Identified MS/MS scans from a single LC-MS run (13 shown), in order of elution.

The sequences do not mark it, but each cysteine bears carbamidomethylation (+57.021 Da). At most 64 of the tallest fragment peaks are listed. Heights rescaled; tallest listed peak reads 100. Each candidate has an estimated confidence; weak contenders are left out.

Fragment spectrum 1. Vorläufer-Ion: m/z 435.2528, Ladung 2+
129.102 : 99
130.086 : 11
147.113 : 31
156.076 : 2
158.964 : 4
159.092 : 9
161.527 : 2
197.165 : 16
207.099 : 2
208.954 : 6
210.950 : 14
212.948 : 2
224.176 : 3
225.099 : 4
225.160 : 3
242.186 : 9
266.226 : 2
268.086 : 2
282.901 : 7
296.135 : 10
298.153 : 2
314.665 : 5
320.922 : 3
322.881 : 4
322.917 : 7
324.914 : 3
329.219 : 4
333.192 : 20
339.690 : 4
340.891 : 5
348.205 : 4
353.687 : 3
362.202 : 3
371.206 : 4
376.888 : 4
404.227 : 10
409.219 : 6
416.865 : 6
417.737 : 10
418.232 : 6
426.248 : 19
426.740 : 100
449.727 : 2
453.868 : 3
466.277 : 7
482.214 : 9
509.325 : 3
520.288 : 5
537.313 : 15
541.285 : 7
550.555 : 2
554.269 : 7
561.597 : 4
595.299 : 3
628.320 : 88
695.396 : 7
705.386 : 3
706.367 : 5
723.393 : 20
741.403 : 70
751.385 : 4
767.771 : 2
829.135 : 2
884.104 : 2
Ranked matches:
- KISHAWK | 99%
Calculated mass: 868.4919 Da
Protein's organism: Schizosaccharomyces pombe
Precursor neutral mass: 868.491 Da
Explained peaks: 147.113 y1 | 333.192 y2 | 404.227 y3 | 541.285 y4 | 628.320 y5 | 314.665 y5++ | 741.403 y6 | 371.206 y6++ | 242.186 b2 | 329.219 b3 | 466.277 b4 | 537.313 b5 | 723.393 b6 | 362.202 b6++ | 129.102 y1-H2O | 130.086 y1-NH3 | 224.176 b2-H2O | 225.160 b2-NH3 | 520.288 b5-NH3 | 705.386 b6-H2O | 706.367 b6-NH3 | 353.687 b6-NH3++ | 695.396 a6 | 426.248 precursor-H2O++ | 426.740 precursor-NH3++ | 225.099 internal SH | 296.135 internal SHA | 409.219 internal ISHA | 482.214 internal SHAW | 159.092 Imm-W

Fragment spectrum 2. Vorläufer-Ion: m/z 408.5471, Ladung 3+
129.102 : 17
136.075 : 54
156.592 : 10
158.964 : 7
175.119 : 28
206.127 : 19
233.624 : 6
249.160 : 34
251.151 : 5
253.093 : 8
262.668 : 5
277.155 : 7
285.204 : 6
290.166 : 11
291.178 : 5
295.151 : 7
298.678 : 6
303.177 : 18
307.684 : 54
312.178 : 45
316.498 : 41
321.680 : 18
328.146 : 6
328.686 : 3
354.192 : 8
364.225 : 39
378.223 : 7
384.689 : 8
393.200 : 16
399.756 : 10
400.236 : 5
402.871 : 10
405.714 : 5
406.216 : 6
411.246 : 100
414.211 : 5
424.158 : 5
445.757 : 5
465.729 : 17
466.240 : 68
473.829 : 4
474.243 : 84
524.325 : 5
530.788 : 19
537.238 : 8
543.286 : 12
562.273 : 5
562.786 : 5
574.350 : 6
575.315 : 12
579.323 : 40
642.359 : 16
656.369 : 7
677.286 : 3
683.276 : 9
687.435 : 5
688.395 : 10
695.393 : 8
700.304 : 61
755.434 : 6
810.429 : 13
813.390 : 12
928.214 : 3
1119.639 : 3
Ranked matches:
- YLHDNGIVHR | 99%
Calculated mass: 1222.6207 Da
Protein's organism: Schizosaccharomyces pombe
Precursor neutral mass: 1222.619 Da
Explained peaks: 175.119 y1 | 312.178 y2 | 156.592 y2++ | 411.246 y3 | 206.127 y3++ | 524.325 y4 | 262.668 y4++ | 291.178 y5++ | 695.393 y6 | 405.714 y7++ | 474.243 y8++ | 316.498 y8+++ | 530.788 y9++ | 354.192 y9+++ | 277.155 b2 | 414.211 b3 | 700.304 b6 | 813.390 b7 | 295.151 y2-NH3 | 465.729 y8-NH3++ | 683.276 b6-NH3 | 249.160 a2 | 402.871 precursor-NH3+++ | 251.151 internal LH | 253.093 internal HD | 424.158 internal HDNG | 136.075 Imm-Y

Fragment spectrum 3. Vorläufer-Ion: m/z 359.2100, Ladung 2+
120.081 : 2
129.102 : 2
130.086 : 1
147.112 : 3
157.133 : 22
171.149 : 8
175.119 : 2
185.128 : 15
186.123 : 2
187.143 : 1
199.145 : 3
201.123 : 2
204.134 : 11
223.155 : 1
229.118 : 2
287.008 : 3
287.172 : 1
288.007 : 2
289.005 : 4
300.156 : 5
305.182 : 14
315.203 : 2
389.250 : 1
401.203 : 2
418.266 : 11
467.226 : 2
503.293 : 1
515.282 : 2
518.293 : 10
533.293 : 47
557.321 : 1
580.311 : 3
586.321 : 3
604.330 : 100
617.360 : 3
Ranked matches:
- IADLTGK | 99%
Calculated mass: 716.4069 Da
Protein's organism: Schizosaccharomyces pombe
Precursor neutral mass: 716.405 Da
Explained peaks: 147.112 y1 | 204.134 y2 | 305.182 y3 | 418.266 y4 | 533.293 y5 | 604.330 y6 | 185.128 b2 | 300.156 b3 | 129.102 y1-H2O | 130.086 y1-NH3 | 186.123 y2-H2O | 287.172 y3-H2O | 201.123 y4-NH3++ | 515.282 y5-H2O | 586.321 y6-H2O | 157.133 a2 | 229.118 internal DL | 401.203 internal ADLT

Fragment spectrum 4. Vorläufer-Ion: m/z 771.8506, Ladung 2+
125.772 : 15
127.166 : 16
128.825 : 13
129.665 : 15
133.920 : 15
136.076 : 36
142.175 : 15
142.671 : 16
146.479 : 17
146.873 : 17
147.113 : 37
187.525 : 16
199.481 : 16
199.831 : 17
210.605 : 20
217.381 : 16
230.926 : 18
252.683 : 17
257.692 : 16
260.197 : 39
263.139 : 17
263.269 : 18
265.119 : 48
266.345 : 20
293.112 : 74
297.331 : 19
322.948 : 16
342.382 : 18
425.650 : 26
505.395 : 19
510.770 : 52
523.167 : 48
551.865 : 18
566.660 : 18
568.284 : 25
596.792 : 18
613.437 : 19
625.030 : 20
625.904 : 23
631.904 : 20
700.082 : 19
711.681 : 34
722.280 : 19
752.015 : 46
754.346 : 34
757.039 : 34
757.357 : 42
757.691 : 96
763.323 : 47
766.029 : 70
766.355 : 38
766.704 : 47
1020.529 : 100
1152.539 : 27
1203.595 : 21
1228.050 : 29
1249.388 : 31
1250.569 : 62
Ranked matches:
- YEDDPEYNKELK | 90%
Calculated mass: 1541.6886 Da
Protein's organism: Schizosaccharomyces pombe
Precursor neutral mass: 1541.687 Da
Explained peaks: 147.113 y1 | 260.197 y2 | 1020.529 y8 | 510.770 y8++ | 568.284 y9++ | 1250.569 y10 | 293.112 b2 | 523.167 b4 | 265.119 a2 | 763.323 precursor-NH3++ | 136.076 Imm-Y

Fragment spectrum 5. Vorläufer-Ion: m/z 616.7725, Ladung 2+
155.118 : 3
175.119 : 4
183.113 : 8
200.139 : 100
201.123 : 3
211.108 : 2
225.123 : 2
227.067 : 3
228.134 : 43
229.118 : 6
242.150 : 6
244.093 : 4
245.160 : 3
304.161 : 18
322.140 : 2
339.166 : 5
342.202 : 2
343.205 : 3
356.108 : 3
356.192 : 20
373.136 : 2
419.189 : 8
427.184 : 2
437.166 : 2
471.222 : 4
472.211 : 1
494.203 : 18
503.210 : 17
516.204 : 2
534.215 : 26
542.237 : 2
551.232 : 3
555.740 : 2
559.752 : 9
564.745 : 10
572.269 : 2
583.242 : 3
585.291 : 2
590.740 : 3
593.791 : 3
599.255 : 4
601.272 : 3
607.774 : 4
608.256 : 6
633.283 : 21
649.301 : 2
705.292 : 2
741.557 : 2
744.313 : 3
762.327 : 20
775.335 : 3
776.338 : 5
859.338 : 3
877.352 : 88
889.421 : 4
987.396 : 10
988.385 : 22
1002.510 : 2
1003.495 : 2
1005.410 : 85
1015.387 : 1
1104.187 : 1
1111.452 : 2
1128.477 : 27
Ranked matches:
- NLQDEVDDER | 99%
Calculated mass: 1231.5317 Da
Protein's organism: Schizosaccharomyces pombe
Precursor neutral mass: 1231.530 Da
Explained peaks: 175.119 y1 | 304.161 y2 | 419.189 y3 | 534.215 y4 | 633.283 y5 | 762.327 y6 | 877.352 y7 | 1005.410 y8 | 503.210 y8++ | 559.752 y9++ | 228.134 b2 | 356.192 b3 | 471.222 b4 | 516.204 y4-H2O | 744.313 y6-H2O | 859.338 y7-H2O | 987.396 y8-H2O | 988.385 y8-NH3 | 494.203 y8-H2O++ | 211.108 b2-NH3 | 339.166 b3-NH3 | 200.139 a2 | 608.256 precursor-NH3++ | 201.123 internal EV-CO | 229.118 internal EV | 242.150 internal LQ | 244.093 internal QD | 373.136 internal QDE

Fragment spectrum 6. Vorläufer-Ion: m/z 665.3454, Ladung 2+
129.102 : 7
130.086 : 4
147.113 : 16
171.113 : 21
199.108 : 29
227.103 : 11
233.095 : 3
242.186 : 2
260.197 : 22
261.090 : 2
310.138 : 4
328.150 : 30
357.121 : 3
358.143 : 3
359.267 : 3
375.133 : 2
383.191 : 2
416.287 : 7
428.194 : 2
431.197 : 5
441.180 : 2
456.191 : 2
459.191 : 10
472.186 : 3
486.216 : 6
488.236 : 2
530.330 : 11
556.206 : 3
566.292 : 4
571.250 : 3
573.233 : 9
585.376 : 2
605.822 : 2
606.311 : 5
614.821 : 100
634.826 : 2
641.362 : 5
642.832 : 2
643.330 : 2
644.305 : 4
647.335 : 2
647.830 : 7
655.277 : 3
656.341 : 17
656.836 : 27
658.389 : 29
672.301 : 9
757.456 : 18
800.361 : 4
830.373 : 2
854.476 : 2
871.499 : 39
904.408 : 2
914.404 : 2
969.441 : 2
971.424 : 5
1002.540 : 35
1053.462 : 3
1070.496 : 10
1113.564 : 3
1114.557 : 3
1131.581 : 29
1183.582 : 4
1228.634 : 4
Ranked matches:
- TPEMNVQNGVLK | 99%
Calculated mass: 1328.6758 Da
Protein's organism: Schizosaccharomyces pombe
Precursor neutral mass: 1328.676 Da
Explained peaks: 147.113 y1 | 260.197 y2 | 359.267 y3 | 416.287 y4 | 530.330 y5 | 658.389 y6 | 757.456 y7 | 871.499 y8 | 1002.540 y9 | 1131.581 y10 | 566.292 y10++ | 1228.634 y11 | 614.821 y11++ | 199.108 b2 | 328.150 b3 | 459.191 b4 | 573.233 b5 | 672.301 b6 | 800.361 b7 | 914.404 b8 | 971.424 b9 | 1070.496 b10 | 1183.582 b11 | 129.102 y1-H2O | 130.086 y1-NH3 | 242.186 y2-H2O | 641.362 y6-NH3 | 854.476 y8-NH3 | 1113.564 y10-H2O | 1114.557 y10-NH3 | 606.311 y11-NH3++ | 310.138 b3-H2O | 441.180 b4-H2O | 556.206 b5-NH3 | 655.277 b6-NH3 | 1053.462 b10-NH3 | 171.113 a2 | 431.197 a4 | 644.305 a6 | 656.341 precursor-H2O++ | 656.836 precursor-NH3++ | 227.103 internal PE | 233.095 internal EM-CO | 261.090 internal EM | 357.121 internal EMN-H2O | 358.143 internal PEM | 375.133 internal EMN | 472.186 internal PEMN

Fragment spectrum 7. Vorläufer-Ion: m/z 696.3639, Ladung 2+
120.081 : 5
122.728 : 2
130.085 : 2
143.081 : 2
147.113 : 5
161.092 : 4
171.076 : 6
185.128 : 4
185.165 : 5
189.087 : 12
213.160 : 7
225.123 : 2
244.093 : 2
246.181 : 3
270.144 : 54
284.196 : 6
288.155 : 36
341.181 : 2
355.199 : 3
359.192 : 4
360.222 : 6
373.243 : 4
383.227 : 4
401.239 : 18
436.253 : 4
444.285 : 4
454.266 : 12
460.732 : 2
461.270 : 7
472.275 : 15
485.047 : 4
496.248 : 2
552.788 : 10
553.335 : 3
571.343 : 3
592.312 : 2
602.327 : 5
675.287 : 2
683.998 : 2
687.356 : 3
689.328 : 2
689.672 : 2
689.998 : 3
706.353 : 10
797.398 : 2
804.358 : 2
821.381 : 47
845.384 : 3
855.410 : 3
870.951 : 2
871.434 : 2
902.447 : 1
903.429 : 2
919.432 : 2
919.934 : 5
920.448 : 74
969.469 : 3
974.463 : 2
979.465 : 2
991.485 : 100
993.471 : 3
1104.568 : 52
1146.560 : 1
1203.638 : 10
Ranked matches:
- STVLAVDNMTNVK | 99%
Calculated mass: 1390.7126 Da
Protein's organism: Schizosaccharomyces pombe
Precursor neutral mass: 1390.713 Da
Explained peaks: 147.113 y1 | 246.181 y2 | 360.222 y3 | 461.270 y4 | 592.312 y5 | 706.353 y6 | 821.381 y7 | 920.448 y8 | 460.732 y8++ | 991.485 y9 | 496.248 y9++ | 1104.568 y10 | 552.788 y10++ | 1203.638 y11 | 602.327 y11++ | 189.087 b2 | 288.155 b3 | 401.239 b4 | 472.275 b5 | 571.343 b6 | 130.085 y1-NH3 | 689.328 y6-NH3 | 804.358 y7-NH3 | 902.447 y8-H2O | 903.429 y8-NH3 | 974.463 y9-NH3 | 171.076 b2-H2O | 270.144 b3-H2O | 383.227 b4-H2O | 454.266 b5-H2O | 553.335 b6-H2O | 161.092 a2 | 373.243 a4 | 687.356 precursor-H2O++ | 185.128 internal LA | 185.165 internal VL-CO | 213.160 internal VL | 284.196 internal VLA

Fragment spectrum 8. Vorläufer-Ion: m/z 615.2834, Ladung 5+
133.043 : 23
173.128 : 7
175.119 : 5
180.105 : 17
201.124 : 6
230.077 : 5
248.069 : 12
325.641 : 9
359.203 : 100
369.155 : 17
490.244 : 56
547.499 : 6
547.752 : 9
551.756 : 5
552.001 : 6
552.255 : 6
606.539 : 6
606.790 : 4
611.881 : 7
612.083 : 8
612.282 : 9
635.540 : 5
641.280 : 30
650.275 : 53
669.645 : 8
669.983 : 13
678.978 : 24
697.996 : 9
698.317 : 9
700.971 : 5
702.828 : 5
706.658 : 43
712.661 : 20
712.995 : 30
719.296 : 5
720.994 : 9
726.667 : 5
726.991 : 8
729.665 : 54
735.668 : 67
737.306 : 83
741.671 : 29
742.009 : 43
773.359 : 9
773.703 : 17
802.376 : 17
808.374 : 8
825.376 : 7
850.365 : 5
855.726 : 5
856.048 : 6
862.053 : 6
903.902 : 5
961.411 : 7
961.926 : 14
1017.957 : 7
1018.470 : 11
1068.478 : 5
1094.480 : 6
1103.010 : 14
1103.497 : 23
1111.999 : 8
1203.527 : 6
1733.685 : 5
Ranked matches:
- DNAWHEMARPQIHGYDLTSISCMPSR | 90%
Calculated mass: 3071.3800 Da
Protein's organism: Schizosaccharomyces pombe
Precursor neutral mass: 3071.381 Da
Explained peaks: 175.119 y1 | 359.203 y3 | 180.105 y3++ | 490.244 y4 | 650.275 y5 | 325.641 y5++ | 737.306 y6 | 369.155 y6++ | 230.077 b2 | 903.902 b15++ | 961.411 b16++ | 641.280 b16+++ | 1017.957 b17++ | 678.978 b17+++ | 1068.478 b18++ | 712.661 b18+++ | 1111.999 b19++ | 741.671 b19+++ | 808.374 b21+++ | 719.296 y6-H2O | 1103.010 b19-H2O++ | 1103.497 b19-NH3++ | 611.881 precursor-NH3^5 | 173.128 internal SI-CO | 201.124 internal SI | 248.069 internal SC | 133.043 Imm-C(cam) | 612.083 precursor-NH3^5 iso1 | 612.282 precursor-NH3^5 iso2 | 712.995 b18+++ iso1 | 742.009 b19+++ iso1

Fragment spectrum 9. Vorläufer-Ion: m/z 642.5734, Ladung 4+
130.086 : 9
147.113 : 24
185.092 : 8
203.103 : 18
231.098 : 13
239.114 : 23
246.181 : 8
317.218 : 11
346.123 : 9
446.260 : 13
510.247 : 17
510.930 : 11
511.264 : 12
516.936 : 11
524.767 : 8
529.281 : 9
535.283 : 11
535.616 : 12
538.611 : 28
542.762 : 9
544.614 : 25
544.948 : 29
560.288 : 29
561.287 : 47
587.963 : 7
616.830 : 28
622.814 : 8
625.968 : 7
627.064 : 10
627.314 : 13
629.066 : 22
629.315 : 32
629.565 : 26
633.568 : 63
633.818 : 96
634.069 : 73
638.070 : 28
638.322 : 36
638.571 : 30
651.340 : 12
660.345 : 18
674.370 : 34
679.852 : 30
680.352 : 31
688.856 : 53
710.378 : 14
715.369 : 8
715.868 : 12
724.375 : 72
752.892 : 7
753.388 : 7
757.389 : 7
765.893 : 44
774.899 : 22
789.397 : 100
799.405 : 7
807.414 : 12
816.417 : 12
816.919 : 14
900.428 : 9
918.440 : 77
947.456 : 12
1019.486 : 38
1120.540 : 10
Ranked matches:
- HTFIANLHNALSGATTEDLDEAVK | 99%
Calculated mass: 2566.2663 Da
Protein's organism: Schizosaccharomyces pombe
Precursor neutral mass: 2566.264 Da
Explained peaks: 147.113 y1 | 246.181 y2 | 317.218 y3 | 446.260 y4 | 561.287 y5 | 674.370 y6 | 789.397 y7 | 918.440 y8 | 1019.486 y9 | 510.247 y9++ | 1120.540 y10 | 239.114 b2 | 524.767 b9++ | 560.288 b10++ | 616.830 b11++ | 660.345 b12++ | 688.856 b13++ | 724.375 b14++ | 774.899 b15++ | 516.936 b15+++ | 947.456 b18++ | 130.086 y1-NH3 | 900.428 y8-H2O | 651.340 b12-H2O++ | 679.852 b13-H2O++ | 715.369 b14-H2O++ | 715.868 b14-NH3++ | 765.893 b15-H2O++ | 816.417 b16-H2O++ | 638.070 precursor-H2O++++ | 638.322 precursor-NH3++++ | 185.092 internal TT-H2O | 203.103 internal TT | 231.098 internal TE | 346.123 internal TED | 638.571 precursor-NH3++++ iso1 | 680.352 b13-H2O++ iso1 | 816.919 b16-H2O++ iso1

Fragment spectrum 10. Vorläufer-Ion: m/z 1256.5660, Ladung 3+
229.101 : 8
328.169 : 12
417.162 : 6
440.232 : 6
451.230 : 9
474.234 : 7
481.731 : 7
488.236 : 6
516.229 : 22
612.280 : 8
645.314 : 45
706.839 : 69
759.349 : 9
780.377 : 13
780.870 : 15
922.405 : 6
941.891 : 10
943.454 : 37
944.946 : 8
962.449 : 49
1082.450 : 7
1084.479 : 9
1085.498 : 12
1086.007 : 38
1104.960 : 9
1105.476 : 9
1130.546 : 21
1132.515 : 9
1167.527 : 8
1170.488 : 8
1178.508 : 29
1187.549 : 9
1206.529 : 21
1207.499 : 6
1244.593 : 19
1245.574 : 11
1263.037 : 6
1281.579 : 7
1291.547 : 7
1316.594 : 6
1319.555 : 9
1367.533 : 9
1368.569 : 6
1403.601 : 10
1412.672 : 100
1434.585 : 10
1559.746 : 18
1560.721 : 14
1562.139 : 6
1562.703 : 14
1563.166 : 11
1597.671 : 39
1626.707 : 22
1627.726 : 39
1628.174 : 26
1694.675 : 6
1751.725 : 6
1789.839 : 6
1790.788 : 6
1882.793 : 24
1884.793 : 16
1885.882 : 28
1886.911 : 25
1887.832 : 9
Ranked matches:
- GMPMVPGHNGPMPMYPGMPTQFPAGGPAPGYPGMNAR | 90%
Calculated mass: 3766.6798 Da
Protein's organism: Schizosaccharomyces pombe
Precursor neutral mass: 3766.676 Da
Explained peaks: 645.314 y6 | 962.449 y9 | 481.731 y9++ | 1130.546 y11 | 1187.549 y12 | 1244.593 y13 | 1412.672 y15 | 706.839 y15++ | 1559.746 y16 | 780.377 y16++ | 1885.882 y19 | 943.454 y19++ | 1086.007 y22++ | 1167.527 y23++ | 1281.579 y25++ | 1626.707 y32++ | 417.162 b4 | 516.229 b5 | 1206.529 b12 | 1597.671 b15 | 1751.725 b17 | 1882.793 b18 | 941.891 b18++ | 1104.960 b21++ | 1178.508 b22++ | 1319.555 b26++ | 1403.601 b28++ | 488.236 a5 | 229.101 internal MP | 328.169 internal PMV | 451.230 internal PAGGPA | 474.234 internal PTQF | 612.280 internal PGMPTQ

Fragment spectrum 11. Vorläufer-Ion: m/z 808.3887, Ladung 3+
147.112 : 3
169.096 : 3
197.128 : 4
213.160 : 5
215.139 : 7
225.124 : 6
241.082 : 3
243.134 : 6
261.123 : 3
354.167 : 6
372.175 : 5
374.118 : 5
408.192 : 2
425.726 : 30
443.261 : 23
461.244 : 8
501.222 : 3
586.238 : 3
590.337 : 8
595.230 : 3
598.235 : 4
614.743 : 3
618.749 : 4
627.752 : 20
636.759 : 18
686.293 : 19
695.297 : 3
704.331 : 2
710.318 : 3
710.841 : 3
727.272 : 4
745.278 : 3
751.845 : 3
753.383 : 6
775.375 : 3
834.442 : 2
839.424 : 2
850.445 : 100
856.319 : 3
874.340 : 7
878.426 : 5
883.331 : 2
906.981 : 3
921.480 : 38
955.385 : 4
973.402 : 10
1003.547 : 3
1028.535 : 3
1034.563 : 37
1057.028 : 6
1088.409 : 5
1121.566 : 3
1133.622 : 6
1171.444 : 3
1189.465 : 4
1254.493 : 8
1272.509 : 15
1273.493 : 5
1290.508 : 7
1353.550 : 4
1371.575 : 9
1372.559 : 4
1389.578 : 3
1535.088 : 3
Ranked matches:
- ELEEDEEVDTTVIAPYFPAQK | 99%
Calculated mass: 2422.1428 Da
Protein's organism: Schizosaccharomyces pombe
Precursor neutral mass: 2422.144 Da
Explained peaks: 147.112 y1 | 443.261 y4 | 590.337 y5 | 753.383 y6 | 850.445 y7 | 425.726 y7++ | 921.480 y8 | 461.244 y8++ | 1034.563 y9 | 1133.622 y10 | 243.134 b2 | 372.175 b3 | 501.222 b4 | 745.278 b6 | 874.340 b7 | 973.402 b8 | 1088.409 b9 | 1189.465 b10 | 1290.508 b11 | 1389.578 b12 | 225.124 b2-H2O | 354.167 b3-H2O | 598.235 b5-H2O | 727.272 b6-H2O | 856.319 b7-H2O | 955.385 b8-H2O | 1171.444 b10-H2O | 1272.509 b11-H2O | 1371.575 b12-H2O | 215.139 a2 | 169.096 internal AP | 213.160 internal VI | 261.123 internal PY | 374.118 internal EED | 408.192 internal PYF

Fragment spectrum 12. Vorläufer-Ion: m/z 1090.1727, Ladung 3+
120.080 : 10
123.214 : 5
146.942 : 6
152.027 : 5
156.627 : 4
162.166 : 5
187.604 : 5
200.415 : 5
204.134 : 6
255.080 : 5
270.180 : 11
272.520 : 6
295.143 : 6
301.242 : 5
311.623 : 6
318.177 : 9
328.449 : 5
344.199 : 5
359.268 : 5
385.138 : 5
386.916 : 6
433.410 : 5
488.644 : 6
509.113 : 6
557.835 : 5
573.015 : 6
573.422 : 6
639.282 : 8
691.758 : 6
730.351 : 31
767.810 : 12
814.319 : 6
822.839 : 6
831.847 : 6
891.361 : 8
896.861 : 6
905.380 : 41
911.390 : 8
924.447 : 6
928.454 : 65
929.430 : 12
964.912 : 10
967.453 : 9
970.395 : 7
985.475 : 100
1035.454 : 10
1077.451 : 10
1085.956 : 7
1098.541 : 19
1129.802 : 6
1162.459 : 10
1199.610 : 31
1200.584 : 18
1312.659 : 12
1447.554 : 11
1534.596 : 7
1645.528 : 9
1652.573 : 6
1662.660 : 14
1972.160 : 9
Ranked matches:
- GLVGMACTENEGNNSQFFITLGPTPEWNGK | 90%
Calculated mass: 3267.4965 Da
Protein's organism: Schizosaccharomyces pombe
Precursor neutral mass: 3267.496 Da
Explained peaks: 204.134 y2 | 318.177 y3 | 730.351 y6 | 928.454 y8 | 985.475 y9 | 1098.541 y10 | 1199.610 y11 | 270.180 b3 | 1662.660 b16 | 967.453 y9-H2O | 295.143 internal FF | 120.080 Imm-F

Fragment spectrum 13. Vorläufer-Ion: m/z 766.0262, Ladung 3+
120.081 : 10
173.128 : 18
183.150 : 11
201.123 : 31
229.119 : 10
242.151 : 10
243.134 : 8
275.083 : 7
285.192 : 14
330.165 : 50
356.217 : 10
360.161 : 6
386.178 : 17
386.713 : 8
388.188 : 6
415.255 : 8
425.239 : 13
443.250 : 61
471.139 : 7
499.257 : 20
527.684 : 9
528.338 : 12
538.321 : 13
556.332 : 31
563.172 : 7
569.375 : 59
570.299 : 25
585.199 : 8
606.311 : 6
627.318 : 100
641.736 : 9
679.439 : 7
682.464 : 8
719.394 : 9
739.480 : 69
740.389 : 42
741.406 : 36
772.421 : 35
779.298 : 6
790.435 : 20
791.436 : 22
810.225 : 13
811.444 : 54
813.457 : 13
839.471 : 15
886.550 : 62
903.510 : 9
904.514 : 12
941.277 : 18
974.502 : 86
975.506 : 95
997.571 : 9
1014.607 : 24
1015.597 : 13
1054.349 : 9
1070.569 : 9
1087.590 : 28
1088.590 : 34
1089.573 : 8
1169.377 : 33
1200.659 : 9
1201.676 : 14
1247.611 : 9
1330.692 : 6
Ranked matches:
- NCCQSCMLDLQFGLPIALR | 99%
Calculated mass: 2295.0632 Da
Protein's organism: Schizosaccharomyces pombe
Precursor neutral mass: 2295.057 Da
Explained peaks: 569.375 y5 | 285.192 y5++ | 682.464 y6 | 739.480 y7 | 886.550 y8 | 1014.607 y9 | 275.083 b2 | 563.172 b4 | 810.225 b6 | 941.277 b7 | 1054.349 b8 | 1169.377 b9 | 997.571 y9-NH3 | 360.161 internal MLD | 120.081 Imm-F

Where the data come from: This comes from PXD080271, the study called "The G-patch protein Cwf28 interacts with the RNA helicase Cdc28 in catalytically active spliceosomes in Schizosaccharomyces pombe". Species: Schizosaccharomyces pombe. The study asks which proteins associate with the essential fission yeast G-patch protein Cwf28, to place it within the spliceosome. Native Cwf28-containing complexes were isolated by tandem affinity purification from a TAP-tagged strain and identified by LC-MS/MS. Two biological replicates were each measured in technical duplicate, with no control pulldown. The sample: strain: h- cwf28-TAP::KanMX4; genotype: Cwf28 C-terminally TAP-tagged; material: tandem affinity purification eluate from cells; treatment: bait: Cwf28-TAP; medium: YE + 5S, 32 °C; extract: tandem affinity purification, tryptic digest. Digestion was done with trypsin. Spectra from LTQ Orbitrap Elite, fragmentation method HCD.